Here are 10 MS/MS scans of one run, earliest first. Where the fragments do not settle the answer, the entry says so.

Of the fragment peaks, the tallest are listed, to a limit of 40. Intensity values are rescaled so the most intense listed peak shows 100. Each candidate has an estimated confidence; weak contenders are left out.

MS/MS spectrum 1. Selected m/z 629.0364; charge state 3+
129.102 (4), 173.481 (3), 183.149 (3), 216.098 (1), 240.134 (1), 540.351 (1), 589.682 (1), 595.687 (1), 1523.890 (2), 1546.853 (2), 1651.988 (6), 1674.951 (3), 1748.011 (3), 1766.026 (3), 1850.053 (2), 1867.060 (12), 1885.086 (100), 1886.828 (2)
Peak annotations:
183.149	a2
216.098	y2-18
540.351	b9(2+)
1523.890	b13
1546.853	y13
1651.988	b14
1674.951	y14
1748.011	b15-18
1766.026	b15
1885.086	p
Peptide call: PLKEKKKQVQTSQKNT (prob. 0.90)

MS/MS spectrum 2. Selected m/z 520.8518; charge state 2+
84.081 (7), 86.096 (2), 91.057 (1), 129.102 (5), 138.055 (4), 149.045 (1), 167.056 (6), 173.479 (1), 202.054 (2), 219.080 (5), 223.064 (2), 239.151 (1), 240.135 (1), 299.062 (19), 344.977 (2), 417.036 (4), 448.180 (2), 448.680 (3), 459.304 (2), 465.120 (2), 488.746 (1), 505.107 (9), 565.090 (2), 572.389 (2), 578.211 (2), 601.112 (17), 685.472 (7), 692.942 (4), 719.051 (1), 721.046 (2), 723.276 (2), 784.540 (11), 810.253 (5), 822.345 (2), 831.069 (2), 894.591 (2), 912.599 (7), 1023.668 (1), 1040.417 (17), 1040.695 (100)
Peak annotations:
84.081	immonium K-17
86.096	immonium L/I
239.151	b2-18
240.135	b2-17
459.304	y4
572.389	y5
685.472	y6
784.540	y7
912.599	y8
1040.695	p
Peptide call: KQVLLGRKV (prob. 0.90)

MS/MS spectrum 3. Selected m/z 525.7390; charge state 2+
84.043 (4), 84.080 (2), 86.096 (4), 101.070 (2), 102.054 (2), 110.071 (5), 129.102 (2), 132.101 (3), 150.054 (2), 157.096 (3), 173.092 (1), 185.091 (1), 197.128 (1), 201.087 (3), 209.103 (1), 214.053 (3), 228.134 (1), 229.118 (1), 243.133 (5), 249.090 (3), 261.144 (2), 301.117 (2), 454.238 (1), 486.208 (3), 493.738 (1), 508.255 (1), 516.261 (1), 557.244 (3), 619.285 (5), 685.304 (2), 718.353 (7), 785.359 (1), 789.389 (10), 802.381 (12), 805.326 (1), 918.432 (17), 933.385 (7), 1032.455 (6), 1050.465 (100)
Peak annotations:
84.043	immonium Q-17
101.070	immonium Q
110.071	immonium H
185.091	b2-64
228.134	y2-18
229.118	y2-17
249.090	b2
454.238	y4
493.738	p-64(2+)
785.359	y7-17
802.381	y7
805.326	b7
933.385	b8
1050.465	p
Peptide call: TM(ox)SNFHAQV (prob. 0.90)
Further peaks fit a co-eluting peptide: KM(ox)SQQVAEL (2+), giving y1 132.101, y2 261.144, b5 619.285, b6 718.353, b7 789.389, b8 918.432

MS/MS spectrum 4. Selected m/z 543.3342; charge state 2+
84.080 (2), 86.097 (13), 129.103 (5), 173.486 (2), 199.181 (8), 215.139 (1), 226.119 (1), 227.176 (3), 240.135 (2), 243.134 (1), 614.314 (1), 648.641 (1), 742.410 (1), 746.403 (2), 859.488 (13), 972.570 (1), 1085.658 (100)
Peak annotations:
84.080	immonium K-17
86.097	immonium L/I
199.181	a2
227.176	b2
746.403	y6
859.488	y7
972.570	y8
1085.658	p
Peptide call: IILEEKNKV (prob. 0.90)

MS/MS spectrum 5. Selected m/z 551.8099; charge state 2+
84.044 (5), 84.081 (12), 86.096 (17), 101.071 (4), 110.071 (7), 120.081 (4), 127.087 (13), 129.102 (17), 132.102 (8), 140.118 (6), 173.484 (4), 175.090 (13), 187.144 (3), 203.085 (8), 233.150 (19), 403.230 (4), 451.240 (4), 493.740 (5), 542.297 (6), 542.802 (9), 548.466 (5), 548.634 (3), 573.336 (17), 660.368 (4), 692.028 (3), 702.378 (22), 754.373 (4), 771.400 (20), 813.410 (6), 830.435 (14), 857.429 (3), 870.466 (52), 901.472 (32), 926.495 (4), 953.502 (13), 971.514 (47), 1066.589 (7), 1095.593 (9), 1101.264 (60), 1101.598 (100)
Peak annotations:
84.044	immonium E-18
84.081	immonium K-17
86.096	immonium L/I
101.071	immonium Q
132.102	y1
233.150	y2
542.802	p-18(2+)
754.373	b7-17
771.400	b7
870.466	b8
953.502	b9-18
971.514	b9
Peptide call: KLQESGQVTI (prob. 0.90)
Further peaks fit a co-eluting peptide: AMAQEGLREV (2+), giving b2 203.085, y3 403.230, y5 573.336, y6 702.378, y7 830.435, b8 857.429, y8 901.472

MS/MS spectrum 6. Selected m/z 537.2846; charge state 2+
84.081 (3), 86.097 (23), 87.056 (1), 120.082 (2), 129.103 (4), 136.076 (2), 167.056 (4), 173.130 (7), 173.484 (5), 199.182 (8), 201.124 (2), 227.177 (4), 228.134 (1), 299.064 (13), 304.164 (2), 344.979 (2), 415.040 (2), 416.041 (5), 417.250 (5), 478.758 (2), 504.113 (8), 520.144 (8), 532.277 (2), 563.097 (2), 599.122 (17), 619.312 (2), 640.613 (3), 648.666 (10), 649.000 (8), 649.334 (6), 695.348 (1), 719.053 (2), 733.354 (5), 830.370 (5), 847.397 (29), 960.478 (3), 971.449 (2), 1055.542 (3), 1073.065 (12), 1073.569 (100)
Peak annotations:
86.097	immonium L/I
87.056	immonium N
199.182	a2
227.177	b2
417.250	y3
532.277	y4
619.312	y5
733.354	y6
830.370	y7-17
847.397	y7
960.478	y8
1073.569	p
Peptide call: LLNNSDERL (prob. 0.99)

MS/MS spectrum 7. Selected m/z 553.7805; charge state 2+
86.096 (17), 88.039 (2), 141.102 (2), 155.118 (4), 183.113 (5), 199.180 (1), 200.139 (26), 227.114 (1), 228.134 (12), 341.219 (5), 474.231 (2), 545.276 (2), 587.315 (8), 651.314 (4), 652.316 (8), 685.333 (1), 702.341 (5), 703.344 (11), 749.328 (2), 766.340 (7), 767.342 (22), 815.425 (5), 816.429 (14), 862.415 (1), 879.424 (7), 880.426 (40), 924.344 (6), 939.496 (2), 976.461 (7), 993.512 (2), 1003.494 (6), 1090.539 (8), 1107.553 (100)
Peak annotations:
86.096	immonium L/I
88.039	immonium D
200.139	a2
228.134	b2
341.219	b3
587.315	y5-64
651.314	y5
702.341	y6-64
766.340	y6
815.425	y7-64
879.424	y7
Peptide call: NLLDSRM(ox)EI (prob. 0.80) / VQLNTM(ox)AGASV (prob. 0.10)

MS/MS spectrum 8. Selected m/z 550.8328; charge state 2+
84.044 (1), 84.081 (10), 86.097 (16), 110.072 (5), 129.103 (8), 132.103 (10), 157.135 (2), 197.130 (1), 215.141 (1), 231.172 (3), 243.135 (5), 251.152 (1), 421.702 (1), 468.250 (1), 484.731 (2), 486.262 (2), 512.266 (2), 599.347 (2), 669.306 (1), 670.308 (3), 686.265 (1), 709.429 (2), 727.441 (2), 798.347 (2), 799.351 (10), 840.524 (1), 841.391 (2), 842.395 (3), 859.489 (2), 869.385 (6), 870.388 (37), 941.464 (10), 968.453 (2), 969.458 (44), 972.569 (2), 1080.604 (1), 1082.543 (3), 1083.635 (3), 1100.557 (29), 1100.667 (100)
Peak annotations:
84.044	immonium E-18
84.081	immonium K-17
86.097	immonium L/I
132.103	y1
243.135	y2-18
468.250	b4-18
486.262	b4
709.429	b6-18
727.441	b6
840.524	b7
859.489	y7
972.569	y8
1100.667	p
Peptide call: KLEDKILEL (prob. 0.90)

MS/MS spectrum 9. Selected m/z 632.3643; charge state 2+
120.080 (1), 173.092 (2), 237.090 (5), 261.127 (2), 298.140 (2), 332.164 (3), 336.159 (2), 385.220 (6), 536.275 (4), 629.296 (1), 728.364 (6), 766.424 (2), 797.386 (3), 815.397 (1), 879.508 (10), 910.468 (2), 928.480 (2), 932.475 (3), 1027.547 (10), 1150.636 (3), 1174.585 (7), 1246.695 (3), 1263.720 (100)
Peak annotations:
120.080	immonium F
385.220	b3
879.508	y7
1263.720	p
Peptide call: RIDPFVRTFL (prob. 0.60) / other (prob. 0.40)

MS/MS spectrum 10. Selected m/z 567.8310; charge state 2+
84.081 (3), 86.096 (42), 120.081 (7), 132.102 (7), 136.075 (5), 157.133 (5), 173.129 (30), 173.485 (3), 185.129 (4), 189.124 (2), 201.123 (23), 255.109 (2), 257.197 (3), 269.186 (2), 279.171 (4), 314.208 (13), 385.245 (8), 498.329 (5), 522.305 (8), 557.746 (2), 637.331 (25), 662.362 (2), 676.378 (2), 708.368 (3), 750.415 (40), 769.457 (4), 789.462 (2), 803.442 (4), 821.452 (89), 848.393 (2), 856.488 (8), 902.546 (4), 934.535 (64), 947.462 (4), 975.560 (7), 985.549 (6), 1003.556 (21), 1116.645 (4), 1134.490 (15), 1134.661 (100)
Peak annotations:
86.096	immonium L/I
120.081	immonium F
132.102	y1
157.133	int. IA-28
173.129	a2
185.129	int. IA
201.123	b2
279.171	y2
314.208	b3
385.245	b4
498.329	b5
522.305	y4
637.331	y5
750.415	y6
769.457	b7
803.442	y7-18
821.452	y7
856.488	b8
934.535	y8
975.560	a9
985.549	b9-18
1003.556	b9
Peptide call: SLIAIDRSFL (prob. 0.99)

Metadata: Species of origin: Homo sapiens. Sample conditions: run type: fraction series; strain: SK-N-MC expressing HLA-A*02:01; material: cells; health: Ewing sarcoma; treatment: untreated; extract: HLA class I peptides (bb7.2 immunoprecipitation); fraction: 5. The experiment did not involve protease digestion of the sample. These spectra were measured on Orbitrap Fusion.